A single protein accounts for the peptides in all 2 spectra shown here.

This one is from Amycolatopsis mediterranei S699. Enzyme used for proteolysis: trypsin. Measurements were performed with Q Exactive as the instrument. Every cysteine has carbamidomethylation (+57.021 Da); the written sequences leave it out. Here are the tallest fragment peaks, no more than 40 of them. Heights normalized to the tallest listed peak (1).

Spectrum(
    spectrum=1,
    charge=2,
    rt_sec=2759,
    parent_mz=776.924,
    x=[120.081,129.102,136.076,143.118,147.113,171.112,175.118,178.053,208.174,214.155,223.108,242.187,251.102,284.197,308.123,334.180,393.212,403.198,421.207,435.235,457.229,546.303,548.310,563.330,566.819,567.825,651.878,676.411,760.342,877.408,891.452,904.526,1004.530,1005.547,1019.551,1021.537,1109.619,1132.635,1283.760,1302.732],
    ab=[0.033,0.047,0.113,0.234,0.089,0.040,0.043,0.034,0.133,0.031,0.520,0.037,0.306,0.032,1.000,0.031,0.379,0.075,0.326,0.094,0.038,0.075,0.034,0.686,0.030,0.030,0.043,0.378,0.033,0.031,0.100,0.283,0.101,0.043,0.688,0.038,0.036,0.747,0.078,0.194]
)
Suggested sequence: SYGIIDEVLPYRK
Confidence: firm
Close rivals: nothing close
Identified fragments:
  308.123 b3
  1132.635 y9
  1019.551 y8
  563.330 y4
  223.108 a2
  393.212 a4
  676.411 y5
  421.207 b4
  251.102 b2
  904.526 y7
  143.118 internal-GI-CO
  1302.732 y11
  136.076 imm. Y
  147.113 y1
  546.303 y4-NH3
  403.198 b4-H2O
  129.102 y1-H2O
  651.878 y11^2
  171.112 internal-GI
  457.229 internal-IDEV
  284.197 internal-GII
  566.819 y9^2

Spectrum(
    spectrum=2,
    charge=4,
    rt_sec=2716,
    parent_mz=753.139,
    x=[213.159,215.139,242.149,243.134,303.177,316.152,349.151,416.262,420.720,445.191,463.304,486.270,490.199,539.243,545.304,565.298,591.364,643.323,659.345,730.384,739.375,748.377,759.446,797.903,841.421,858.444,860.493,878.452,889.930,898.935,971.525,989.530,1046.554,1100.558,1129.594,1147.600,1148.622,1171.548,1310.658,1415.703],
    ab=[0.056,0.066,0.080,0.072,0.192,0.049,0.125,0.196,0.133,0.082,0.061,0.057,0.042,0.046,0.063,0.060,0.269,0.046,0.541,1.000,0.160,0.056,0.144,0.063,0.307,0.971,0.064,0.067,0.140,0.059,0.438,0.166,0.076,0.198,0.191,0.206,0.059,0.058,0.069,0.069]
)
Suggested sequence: VLIHQPATEGTYGQVSDLEIQANEIQR
Confidence: firm
Close rivals: nothing close
Identified fragments:
  730.384 y6
  858.444 y7
  659.345 y5
  971.525 y8
  841.421 b16^2
  591.364 b5
  1147.600 b11
  1100.558 y9
  416.262 y3
  303.177 y2
  1129.594 b11-H2O
  989.530 b9
  739.375 b14-H2O^2
  759.446 b7
  889.930 b17-H2O^2
  420.720 y7-H2O^2
  349.151 internal-YGQ
  445.191 internal-SDLE
  242.149 internal-IQ
  1046.554 b10
  243.134 internal-LE
  1415.703 y12
  1310.658 b12
  215.139 internal-LE-CO
  860.493 b8
  797.903 b15^2
  545.304 y4
  463.304 b4
  565.298 b11-H2O^2
  898.935 b17^2
  486.270 y8^2
  748.377 b14^2
  213.159 b2
  316.152 internal-SDL

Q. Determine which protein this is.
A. ATP-dependent Clp protease proteolytic subunit (clpP, A0A9R0UC39).

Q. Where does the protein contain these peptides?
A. VLIHQPATEGTYGQVSDLEIQANEIQR (138-164), SYGIIDEVLPYRK (201-213).

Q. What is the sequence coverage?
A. They cover 18% of the protein, 40 of its 217 residues.